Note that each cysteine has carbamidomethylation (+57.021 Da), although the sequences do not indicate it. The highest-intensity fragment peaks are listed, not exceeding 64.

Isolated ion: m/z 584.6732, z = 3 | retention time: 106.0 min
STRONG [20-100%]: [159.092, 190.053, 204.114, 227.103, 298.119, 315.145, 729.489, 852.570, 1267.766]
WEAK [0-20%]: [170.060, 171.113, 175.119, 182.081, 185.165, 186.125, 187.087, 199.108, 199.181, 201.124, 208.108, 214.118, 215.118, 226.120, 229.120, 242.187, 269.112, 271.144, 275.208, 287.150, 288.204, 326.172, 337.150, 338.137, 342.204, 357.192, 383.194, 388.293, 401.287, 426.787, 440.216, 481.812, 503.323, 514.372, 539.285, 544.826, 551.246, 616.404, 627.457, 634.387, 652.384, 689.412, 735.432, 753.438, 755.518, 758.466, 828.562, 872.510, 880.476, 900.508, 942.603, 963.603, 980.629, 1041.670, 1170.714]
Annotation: [(275.208, "y2 +KK"), (388.293, "y3 +L"), (503.323, "y4 +D"), (616.404, "y5 +L"), (729.489, "y6 +L"), (828.562, "y7 +V"), (942.603, "y8 +N"), (1041.670, "y9 +V"), (1170.714, "y10 +E"), (1267.766, "y11 +P"), (634.387, "y11 2+"), (171.113, "b2 +AV"), (357.192, "b3 +W"), (689.412, "y12-H2O 2+"), (326.172, "internal PEV"), (342.204, "internal LLD"), (440.216, "internal PEVN"), (539.285, "internal PEVNV"), (159.092, "imm. W")]
Putative IDs: {"AVWQPEVNVLLDLKK": "99%"}
Chemical formula: C82H134N20O22
Backbone bonds with an ion: 12 of 14
Residues whose order the peaks leave open: A1-V2

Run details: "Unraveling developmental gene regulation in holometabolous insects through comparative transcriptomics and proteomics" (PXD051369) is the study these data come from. Species: Bombyx mori. Recorded for this sample: material: whole animal; time: egg, freshly laid (white); stage: egg. Proteins were subjected to digestion with trypsin. MS instrument: Orbitrap Exploris 480 | fragmentation: HCD.